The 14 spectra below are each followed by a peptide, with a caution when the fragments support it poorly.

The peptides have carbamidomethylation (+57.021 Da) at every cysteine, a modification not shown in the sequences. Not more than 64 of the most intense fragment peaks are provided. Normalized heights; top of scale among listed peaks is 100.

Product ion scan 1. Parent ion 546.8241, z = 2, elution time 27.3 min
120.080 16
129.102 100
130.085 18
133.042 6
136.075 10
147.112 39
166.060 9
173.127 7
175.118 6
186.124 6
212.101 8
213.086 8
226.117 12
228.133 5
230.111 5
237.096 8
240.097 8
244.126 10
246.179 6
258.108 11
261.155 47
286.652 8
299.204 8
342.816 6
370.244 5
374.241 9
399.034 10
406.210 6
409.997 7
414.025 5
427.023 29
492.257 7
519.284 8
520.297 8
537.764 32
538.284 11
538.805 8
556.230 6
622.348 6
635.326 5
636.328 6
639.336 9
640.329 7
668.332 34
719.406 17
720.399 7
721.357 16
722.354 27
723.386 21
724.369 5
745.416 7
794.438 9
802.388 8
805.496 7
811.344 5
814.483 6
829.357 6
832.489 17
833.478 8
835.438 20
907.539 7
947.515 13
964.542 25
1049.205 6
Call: KGLATTFINK [very strong]
Formula: C50H85N13O14
Precursor error: -0.2 ppm
Cleavages seen: 8 of 9
Order not fixed by the main ion series: T6-F7
Peaks accounted for: 120.080: F immonium, 129.102: y(1)-18, 130.085: y(1)-17, 147.112: y(1), 186.124: b(2), 244.126: y(2)-17, 261.155: y(2), 299.204: b(3), 370.244: b(4), 374.241: y(3), 622.348: y(5), 719.406: b(7), 794.438: y(7), 814.483: b(8)-18, 832.489: b(8), 947.515: y(9)-17, 964.542: y(9)

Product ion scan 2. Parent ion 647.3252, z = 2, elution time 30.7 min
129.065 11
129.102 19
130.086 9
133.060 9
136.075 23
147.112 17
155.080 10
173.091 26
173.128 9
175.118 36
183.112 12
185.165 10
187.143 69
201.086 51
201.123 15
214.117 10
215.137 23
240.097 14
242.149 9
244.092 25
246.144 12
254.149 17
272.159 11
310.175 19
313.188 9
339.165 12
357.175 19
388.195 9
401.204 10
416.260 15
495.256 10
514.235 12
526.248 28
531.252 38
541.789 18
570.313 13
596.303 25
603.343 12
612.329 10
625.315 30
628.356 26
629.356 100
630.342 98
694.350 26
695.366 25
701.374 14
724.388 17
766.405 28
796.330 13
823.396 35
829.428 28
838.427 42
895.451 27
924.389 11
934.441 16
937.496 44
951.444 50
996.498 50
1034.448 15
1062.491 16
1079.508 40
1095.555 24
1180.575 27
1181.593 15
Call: TLQQEYDQLR [very strong]
Formula: C55H88N16O20
Precursor error: -0.2 ppm
Cleavages seen: 6 of 9
Order not fixed by the main ion series: T1-L2, Y6-D7, Q8-L9
Peaks accounted for: 136.075: Y immonium, 175.118: y(1), 187.143: a(2), 215.137: b(2), 339.165: y(5)-17^2, 357.175: int. DQL, 416.260: y(3), 531.252: y(8)-18^2, 694.350: y(5), 823.396: y(6), 951.444: y(7), 1079.508: y(8)

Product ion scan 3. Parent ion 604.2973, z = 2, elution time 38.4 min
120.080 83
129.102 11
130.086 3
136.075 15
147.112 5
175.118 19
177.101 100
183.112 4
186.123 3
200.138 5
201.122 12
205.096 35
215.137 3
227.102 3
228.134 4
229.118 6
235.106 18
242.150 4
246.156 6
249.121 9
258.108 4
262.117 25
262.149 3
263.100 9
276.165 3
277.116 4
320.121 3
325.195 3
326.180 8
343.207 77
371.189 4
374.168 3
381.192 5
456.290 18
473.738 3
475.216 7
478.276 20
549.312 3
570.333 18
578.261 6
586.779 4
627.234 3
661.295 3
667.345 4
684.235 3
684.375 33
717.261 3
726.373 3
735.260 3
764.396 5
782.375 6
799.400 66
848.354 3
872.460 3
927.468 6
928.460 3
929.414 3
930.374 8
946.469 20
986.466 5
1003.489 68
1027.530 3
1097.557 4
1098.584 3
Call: GFGFDNNLPAR [very strong]
Formula: C54H78N16O16
Precursor error: +1.6 ppm
Cleavages seen: 9 of 10
Order not fixed by the main ion series: G1-F2
Peaks accounted for: 120.080: F immonium, 175.118: y(1), 177.101: a(2), 200.138: int. NL-28, 205.096: b(2), 228.134: int. NL, 235.106: int. FD-28, 246.156: y(2), 262.117: b(3), 263.100: int. FD, 320.121: int. GFD, 325.195: y(3)-18, 326.180: y(3)-17, 343.207: y(3), 456.290: y(4), 473.738: y(8)^2, 570.333: y(5), 667.345: y(6)-17, 684.375: y(6), 782.375: y(7)-17, 799.400: y(7), 848.354: b(8)-17, 928.460: y(8)-18, 946.469: y(8), 986.466: y(9)-17, 1003.489: y(9)

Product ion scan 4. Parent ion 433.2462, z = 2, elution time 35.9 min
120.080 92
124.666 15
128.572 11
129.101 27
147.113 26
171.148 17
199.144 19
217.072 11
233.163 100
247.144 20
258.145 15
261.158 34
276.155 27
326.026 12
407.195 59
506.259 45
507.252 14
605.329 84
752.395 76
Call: IFVVMEK [very strong]
Formula: C41H68N8O10S
Precursor error: -0.1 ppm
Cleavages seen: 6 of 6
Order not fixed by the main ion series: none
Peaks accounted for: 120.080: F immonium, 129.101: y(1)-18, 147.113: y(1), 171.148: int. VV-28, 199.144: int. VV, 233.163: a(2), 247.144: int. FV, 258.145: y(2)-18, 261.158: b(2), 276.155: y(2), 407.195: y(3), 506.259: y(4), 605.329: y(5), 752.395: y(6)

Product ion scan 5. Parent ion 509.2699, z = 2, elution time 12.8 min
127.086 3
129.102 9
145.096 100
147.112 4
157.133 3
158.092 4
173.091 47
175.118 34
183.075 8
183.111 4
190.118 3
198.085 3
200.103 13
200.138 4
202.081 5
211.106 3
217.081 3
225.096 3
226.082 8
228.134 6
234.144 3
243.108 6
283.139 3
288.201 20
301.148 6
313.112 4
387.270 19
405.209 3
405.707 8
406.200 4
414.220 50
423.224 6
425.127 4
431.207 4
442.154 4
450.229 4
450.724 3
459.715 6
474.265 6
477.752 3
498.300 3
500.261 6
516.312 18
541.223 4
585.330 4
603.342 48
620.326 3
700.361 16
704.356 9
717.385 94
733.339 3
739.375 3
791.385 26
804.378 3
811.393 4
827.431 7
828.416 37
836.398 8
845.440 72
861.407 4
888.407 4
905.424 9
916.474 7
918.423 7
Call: TAQNSEVIR [very strong]
Formula: C41H72N14O16
Precursor error: +0.2 ppm
Cleavages seen: 8 of 8
Order not fixed by the main ion series: none
Peaks accounted for: 145.096: a(2), 158.092: y(1)-17, 173.091: b(2), 175.118: y(1), 200.103: int. AQ, 202.081: int. NS, 217.081: int. SE, 243.108: int. QN, 283.139: b(3)-18, 288.201: y(2), 301.148: b(3), 387.270: y(3), 414.220: y(7)-18^2, 423.224: y(7)^2, 450.229: y(8)-17^2, 498.300: y(4)-18, 500.261: precursor-18^2, 516.312: y(4), 585.330: y(5)-18, 603.342: y(5), 700.361: y(6)-17, 717.385: y(6), 827.431: y(7)-18, 828.416: y(7)-17, 845.440: y(7), 916.474: y(8)

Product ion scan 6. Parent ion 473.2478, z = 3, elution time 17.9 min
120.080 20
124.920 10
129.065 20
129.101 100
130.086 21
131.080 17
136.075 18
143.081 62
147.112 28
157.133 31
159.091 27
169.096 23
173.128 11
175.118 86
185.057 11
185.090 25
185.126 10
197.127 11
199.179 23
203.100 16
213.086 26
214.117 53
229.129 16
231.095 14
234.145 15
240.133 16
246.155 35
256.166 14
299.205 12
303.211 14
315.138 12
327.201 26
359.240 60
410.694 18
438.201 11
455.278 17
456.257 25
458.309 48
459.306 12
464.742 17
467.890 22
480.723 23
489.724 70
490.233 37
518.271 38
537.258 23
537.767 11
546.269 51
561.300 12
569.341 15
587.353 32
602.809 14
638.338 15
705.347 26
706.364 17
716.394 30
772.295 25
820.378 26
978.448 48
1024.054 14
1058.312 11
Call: AAALIGTDGSEEKR [very strong]
Formula: C58H100N18O23
Precursor error: +0.5 ppm
Cleavages seen: 9 of 13
Order not fixed by the main ion series: G6-T7, G9-S10
Peaks accounted for: 143.081: b(2), 175.118: y(1), 214.117: b(3), 256.166: int. AAL, 299.205: a(4), 303.211: y(2), 327.201: b(4), 410.694: y(7)^2, 480.723: y(9)-18^2, 489.724: y(9)^2, 537.258: y(10)-18^2, 537.767: y(10)-17^2, 546.269: y(10)^2, 561.300: y(4), 602.809: y(11)^2, 638.338: y(12)^2, 705.347: y(6), 820.378: y(7), 978.448: y(9)

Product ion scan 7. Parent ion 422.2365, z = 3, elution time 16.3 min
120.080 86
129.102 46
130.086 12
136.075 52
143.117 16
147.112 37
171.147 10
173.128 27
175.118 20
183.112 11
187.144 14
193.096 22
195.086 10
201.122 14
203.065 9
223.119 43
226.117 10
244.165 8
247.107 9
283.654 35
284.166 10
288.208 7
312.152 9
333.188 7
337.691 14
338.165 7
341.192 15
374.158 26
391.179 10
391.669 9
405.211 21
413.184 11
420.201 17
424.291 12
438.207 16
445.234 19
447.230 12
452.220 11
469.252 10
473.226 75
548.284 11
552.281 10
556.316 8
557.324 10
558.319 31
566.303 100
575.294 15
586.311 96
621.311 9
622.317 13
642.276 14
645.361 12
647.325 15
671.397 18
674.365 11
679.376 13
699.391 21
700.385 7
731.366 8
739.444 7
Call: RGCVLLPQGHK [very strong]
Formula: C54H93N19O14S
Precursor error: +0.5 ppm
Cleavages seen: 8 of 10
Order not fixed by the main ion series: R1-C3
Peaks accounted for: 129.102: y(1)-18, 130.086: y(1)-17, 147.112: y(1), 283.654: y(5)^2, 284.166: y(2), 341.192: y(3), 374.158: b(3), 445.234: a(4), 452.220: y(4)-17, 469.252: y(4), 473.226: b(4), 566.303: y(5), 586.311: b(5), 671.397: a(6), 679.376: y(6), 699.391: b(6)

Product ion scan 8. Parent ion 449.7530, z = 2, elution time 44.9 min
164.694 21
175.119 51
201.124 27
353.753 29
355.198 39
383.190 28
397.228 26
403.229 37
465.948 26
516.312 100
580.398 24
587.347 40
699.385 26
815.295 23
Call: TSPPIEVR [strong]
Formula: C39H67N11O13
Precursor error: -0.6 ppm
Cleavages seen: 3 of 7
Order not fixed by the main ion series: T1-P4, E6-V7
Peaks accounted for: 175.119: y(1), 355.198: a(4), 383.190: b(4), 403.229: y(3), 516.312: y(4)

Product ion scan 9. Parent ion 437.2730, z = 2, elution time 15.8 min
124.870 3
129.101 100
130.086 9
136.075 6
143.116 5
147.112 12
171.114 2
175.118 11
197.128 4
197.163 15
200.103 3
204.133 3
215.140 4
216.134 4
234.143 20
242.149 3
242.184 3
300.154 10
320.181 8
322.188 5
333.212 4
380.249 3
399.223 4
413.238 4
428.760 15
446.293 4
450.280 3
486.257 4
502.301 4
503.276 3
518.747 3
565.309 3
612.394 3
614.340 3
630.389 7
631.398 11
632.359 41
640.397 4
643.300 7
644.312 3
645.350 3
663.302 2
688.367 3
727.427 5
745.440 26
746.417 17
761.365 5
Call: KIGELVSK [very strong]
Formula: C39H72N10O12
Precursor error: -1.9 ppm
Cleavages seen: 6 of 7
Order not fixed by the main ion series: G3-E4
Peaks accounted for: 129.101: y(1)-18, 130.086: y(1)-17, 147.112: y(1), 215.140: y(4)-17^2, 216.134: y(2)-18, 234.143: y(2), 242.184: b(2), 300.154: int. IGE, 333.212: y(3), 399.223: int. GELV, 413.238: int. IGEL, 428.760: precursor-17^2, 446.293: y(4), 614.340: y(6)-18, 632.359: y(6), 640.397: b(6), 727.427: b(7), 745.440: y(7)

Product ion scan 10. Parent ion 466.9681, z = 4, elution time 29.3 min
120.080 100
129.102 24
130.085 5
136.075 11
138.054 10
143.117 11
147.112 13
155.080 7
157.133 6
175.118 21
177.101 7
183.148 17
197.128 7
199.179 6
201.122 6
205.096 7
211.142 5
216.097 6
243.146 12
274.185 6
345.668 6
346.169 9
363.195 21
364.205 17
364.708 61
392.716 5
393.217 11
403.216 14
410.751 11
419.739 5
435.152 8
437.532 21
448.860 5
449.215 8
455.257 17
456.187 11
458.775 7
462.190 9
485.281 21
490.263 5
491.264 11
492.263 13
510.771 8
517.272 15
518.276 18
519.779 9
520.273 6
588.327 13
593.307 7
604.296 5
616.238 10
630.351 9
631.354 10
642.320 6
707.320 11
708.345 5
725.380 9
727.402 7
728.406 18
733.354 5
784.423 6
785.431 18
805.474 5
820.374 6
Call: AM[Oxidation]DTMNFEALHGKPMR [moderate]; alternatively AMDTM[Oxidation]NFEALHGKPMR [very weak]
Peaks accounted for, assuming the first: 120.080: F immonium, 155.080: b(2)-64, 175.118: y(1), 363.195: y(6)^2, 403.216: y(3), 419.739: y(7)^2, 435.152: b(4), 455.257: y(8)^2, 510.771: y(9)-18^2, 519.779: y(9)^2, 588.327: y(5), 593.307: y(10)^2, 616.238: b(6)-64, 725.380: y(6)

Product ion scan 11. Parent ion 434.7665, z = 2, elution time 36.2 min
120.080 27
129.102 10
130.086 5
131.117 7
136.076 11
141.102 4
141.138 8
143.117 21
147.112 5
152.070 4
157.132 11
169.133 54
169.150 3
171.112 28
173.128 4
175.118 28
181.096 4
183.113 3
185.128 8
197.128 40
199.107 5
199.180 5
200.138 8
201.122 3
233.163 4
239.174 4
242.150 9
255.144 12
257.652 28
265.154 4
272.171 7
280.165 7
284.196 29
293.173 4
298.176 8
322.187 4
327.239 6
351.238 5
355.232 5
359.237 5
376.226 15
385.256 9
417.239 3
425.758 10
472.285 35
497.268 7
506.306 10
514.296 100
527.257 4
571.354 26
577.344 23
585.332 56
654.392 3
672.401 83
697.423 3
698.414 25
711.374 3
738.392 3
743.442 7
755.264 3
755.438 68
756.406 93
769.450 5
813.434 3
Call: LGLAPLER [very strong]
Formula: C39H69N11O11
Precursor error: +0.7 ppm
Cleavages seen: 5 of 7
Order not fixed by the main ion series: P5-E7
Peaks accounted for: 143.117: a(2), 171.112: b(2), 175.118: y(1), 242.150: int. GLA, 257.652: y(4)^2, 284.196: b(3), 293.173: y(5)^2, 327.239: a(4), 355.232: b(4), 425.758: precursor-18^2, 497.268: y(4)-17, 514.296: y(4), 585.332: y(5), 698.414: y(6), 755.438: y(7)

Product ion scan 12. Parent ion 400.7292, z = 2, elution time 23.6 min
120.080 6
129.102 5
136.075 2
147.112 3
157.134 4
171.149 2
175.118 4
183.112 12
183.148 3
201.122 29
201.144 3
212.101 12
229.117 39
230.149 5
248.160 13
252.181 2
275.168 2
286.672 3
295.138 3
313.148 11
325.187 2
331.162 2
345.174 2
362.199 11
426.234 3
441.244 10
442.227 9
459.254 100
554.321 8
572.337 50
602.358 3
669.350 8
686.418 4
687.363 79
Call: IDLPNTK [very strong]
Formula: C35H61N9O12
Precursor error: -0.2 ppm
Cleavages seen: 6 of 6
Order not fixed by the main ion series: none
Peaks accounted for: 129.102: y(1)-18, 147.112: y(1), 201.122: a(2), 212.101: int. PN, 229.117: b(2), 230.149: y(2)-18, 248.160: y(2), 286.672: y(5)^2, 295.138: int. PNT-18, 313.148: int. PNT, 325.187: int. LPN, 345.174: y(3)-17, 362.199: y(3), 426.234: int. LPNT, 441.244: y(4)-18, 442.227: y(4)-17, 459.254: y(4), 554.321: y(5)-18, 572.337: y(5), 669.350: y(6)-18, 687.363: y(6)

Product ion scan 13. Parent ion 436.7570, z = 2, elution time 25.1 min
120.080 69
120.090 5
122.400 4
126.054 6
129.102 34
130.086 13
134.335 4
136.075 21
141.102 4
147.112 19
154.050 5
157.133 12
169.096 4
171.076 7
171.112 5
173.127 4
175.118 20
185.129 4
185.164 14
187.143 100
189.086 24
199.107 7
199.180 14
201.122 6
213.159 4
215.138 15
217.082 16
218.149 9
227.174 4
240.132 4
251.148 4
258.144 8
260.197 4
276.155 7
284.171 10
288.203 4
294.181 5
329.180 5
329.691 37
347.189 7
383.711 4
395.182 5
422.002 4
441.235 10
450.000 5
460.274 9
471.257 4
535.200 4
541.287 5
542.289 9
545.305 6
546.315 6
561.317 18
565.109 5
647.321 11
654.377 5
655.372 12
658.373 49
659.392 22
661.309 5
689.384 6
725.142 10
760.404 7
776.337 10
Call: TIPTIEAK [very strong]
Formula: C39H69N9O13
Precursor error: -2.3 ppm
Cleavages seen: 6 of 7
Order not fixed by the main ion series: T1-I2
Peaks accounted for: 129.102: y(1)-18, 130.086: y(1)-17, 147.112: y(1), 187.143: a(2), 201.122: y(2)-17, 215.138: b(2), 218.149: y(2), 294.181: b(3)-18, 329.180: y(3)-18, 329.691: y(6)^2, 347.189: y(3), 441.235: int. PTIE, 460.274: y(4), 561.317: y(5), 658.373: y(6)

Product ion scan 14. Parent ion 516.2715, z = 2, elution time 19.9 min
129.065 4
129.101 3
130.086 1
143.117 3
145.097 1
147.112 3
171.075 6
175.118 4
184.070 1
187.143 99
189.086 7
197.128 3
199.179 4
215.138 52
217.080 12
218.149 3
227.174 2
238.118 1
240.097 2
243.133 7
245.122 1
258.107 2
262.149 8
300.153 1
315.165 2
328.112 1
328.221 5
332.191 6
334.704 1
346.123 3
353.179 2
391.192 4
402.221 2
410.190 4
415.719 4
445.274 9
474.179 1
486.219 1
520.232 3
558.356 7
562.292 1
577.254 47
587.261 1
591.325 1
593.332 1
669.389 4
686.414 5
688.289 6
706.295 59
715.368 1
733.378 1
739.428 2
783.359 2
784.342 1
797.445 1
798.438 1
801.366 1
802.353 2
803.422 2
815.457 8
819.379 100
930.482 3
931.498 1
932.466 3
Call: TDEQILNAK [strong]
Formula: C43H74N12O17
Precursor error: -1.0 ppm
Cleavages seen: 8 of 8
Order not fixed by the main ion series: none
Peaks accounted for: 129.101: y(1)-18, 130.086: y(1)-17, 147.112: y(1), 189.086: a(2), 217.080: b(2), 218.149: y(2), 315.165: y(3)-17, 328.112: b(3)-18, 332.191: y(3), 346.123: b(3), 445.274: y(4), 474.179: b(4), 558.356: y(5), 587.261: b(5), 669.389: y(6)-17, 686.414: y(6), 797.445: y(7)-18, 815.457: y(7), 930.482: y(8)

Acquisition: This sample is of Caenorhabditis elegans origin. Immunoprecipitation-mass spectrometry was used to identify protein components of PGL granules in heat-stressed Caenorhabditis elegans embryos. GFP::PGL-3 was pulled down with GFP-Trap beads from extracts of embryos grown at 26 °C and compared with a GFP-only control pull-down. Conditions of this sample: material: embryos; treatment: heat stress (26 °C); extract: GFP-Trap immunoprecipitation. Peptides were generated by digestion with trypsin. The instrument was Orbitrap Exploris 480, and the fragmentation method was HCD.